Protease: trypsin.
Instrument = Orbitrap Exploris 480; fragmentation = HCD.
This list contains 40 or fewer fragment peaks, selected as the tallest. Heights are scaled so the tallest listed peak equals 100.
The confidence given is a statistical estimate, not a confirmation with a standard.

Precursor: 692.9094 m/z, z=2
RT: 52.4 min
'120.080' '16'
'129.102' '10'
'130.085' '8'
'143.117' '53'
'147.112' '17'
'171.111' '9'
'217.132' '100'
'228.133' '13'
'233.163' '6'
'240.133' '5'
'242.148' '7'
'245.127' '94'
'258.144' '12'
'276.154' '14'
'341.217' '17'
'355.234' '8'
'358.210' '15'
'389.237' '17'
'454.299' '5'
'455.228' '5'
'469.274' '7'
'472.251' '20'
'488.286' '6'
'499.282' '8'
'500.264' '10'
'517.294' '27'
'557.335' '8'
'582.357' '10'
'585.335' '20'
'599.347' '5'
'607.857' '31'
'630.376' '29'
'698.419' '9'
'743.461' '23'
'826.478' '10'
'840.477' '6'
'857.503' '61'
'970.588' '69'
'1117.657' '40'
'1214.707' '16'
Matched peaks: 217.132 = internal PF-CO | 245.127 = internal PF | 970.588 = y8 | 857.503 = y7 | 143.117 = a2 | 1117.657 = y9 | 607.857 = y10(2+) | 630.376 = y5 | 517.294 = y4 | 743.461 = y6 | 585.335 = internal PFINL | 472.251 = internal PFIN | 147.112 = y1 | 389.237 = y3 | 341.217 = internal INL | 1214.707 = y10 | 120.080 = F immonium | 358.210 = internal IPF | 276.154 = y2 | 228.133 = internal IN | 258.144 = y2-H2O | 500.264 = y4-NH3 | 129.102 = y1-H2O | 698.419 = internal PFINLI | 171.111 = b2 | 130.085 = y1-NH3 | 355.234 = internal LIQ | 499.282 = y4-H2O | 469.274 = internal NLIQ | 242.148 = internal IQ | 840.477 = y7-NH3 | 488.286 = internal FINL | 599.347 = y10-NH3(2+) | 454.299 = internal INLI
Possible peptides: {"GIPFINLIQIEK": "99%"}
Mods: none | Chemical formula: C66H109N15O17 | Bond coverage: 10 of 11